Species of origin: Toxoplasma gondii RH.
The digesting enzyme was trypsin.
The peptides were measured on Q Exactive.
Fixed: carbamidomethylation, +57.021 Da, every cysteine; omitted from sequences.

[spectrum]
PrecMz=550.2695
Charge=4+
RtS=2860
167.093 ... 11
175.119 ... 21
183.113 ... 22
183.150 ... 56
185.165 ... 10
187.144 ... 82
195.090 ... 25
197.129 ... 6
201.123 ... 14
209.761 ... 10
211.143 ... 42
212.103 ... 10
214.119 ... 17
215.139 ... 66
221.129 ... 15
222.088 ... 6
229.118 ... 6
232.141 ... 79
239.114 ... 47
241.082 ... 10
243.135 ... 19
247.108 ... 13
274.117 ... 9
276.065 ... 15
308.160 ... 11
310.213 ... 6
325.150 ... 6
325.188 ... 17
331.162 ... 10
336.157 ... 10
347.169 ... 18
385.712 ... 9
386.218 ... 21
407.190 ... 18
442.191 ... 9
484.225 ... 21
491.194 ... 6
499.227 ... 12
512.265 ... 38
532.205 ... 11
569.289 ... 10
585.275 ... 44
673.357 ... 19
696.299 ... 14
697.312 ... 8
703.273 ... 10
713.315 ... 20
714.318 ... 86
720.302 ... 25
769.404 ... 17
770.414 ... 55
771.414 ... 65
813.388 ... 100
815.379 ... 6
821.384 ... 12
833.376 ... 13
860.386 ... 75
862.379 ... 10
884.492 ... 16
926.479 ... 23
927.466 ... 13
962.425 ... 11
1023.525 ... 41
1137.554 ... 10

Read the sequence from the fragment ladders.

From precursor m/z 550.2695 and charge 4+, the neutral mass comes to 2197.049 Da.

In the y series, reading runs from the C-terminus and begins at water plus a proton (19.018):
y1 175.119: +156.101 = R
y2 232.141: +57.022 = G
y3 347.169: +115.028 = D
y4 484.225: +137.056 = H
y5 585.275: +101.050 = T
y6 714.318: +129.043 = E
y7 813.388: +99.070 = V
y8 926.479: +113.091 = L/I
y9 1023.525: +97.046 = P
y10 1137.554: +114.029 = N
Gap between the last y ion and the whole peptide (MH+): 1060.50 = an unassigned stretch

Reading from the N-terminal end, the b series starts at a proton (1.007):
b(n) 331.162: +330.155 = an unassigned stretch
b(n) 491.194: +160.032 = C(+57.02)
b(n) 720.302: +229.108 = tentatively Q + T, order unknown
b(n) 833.376: +113.074 = L/I
b(n) 962.425: +129.049 = E

b 962.425 plus y 1137.554 differs from the neutral mass plus two protons by 99.08 = V

Partial sequence: <330.155>C<229.108>LEVNPLVETHDGR. Mass does not tell L from I, so L stands for either.

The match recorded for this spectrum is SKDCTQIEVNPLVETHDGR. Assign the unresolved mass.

330.155: SKD, 330.154 by calculation
229.108: TQ, 229.106 by calculation
The peptide's calculated mass is 2197.043 Da.

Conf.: very strong
Peak assignments: {"175.119": "y1", "232.141": "y2", "347.169": "y3", "484.225": "y4", "585.275": "y5", "714.318": "y6", "813.388": "y7", "926.479": "y8", "1023.525": "y9", "512.265": "y9++", "1137.554": "y10", "569.289": "y10++", "331.162": "b3", "491.194": "b4", "720.302": "b6", "833.376": "b7", "962.425": "b8", "696.299": "y6-H2O", "703.273": "b6-NH3", "815.379": "b7-H2O", "310.213": "int(PLV)", "325.188": "int(NPL)"}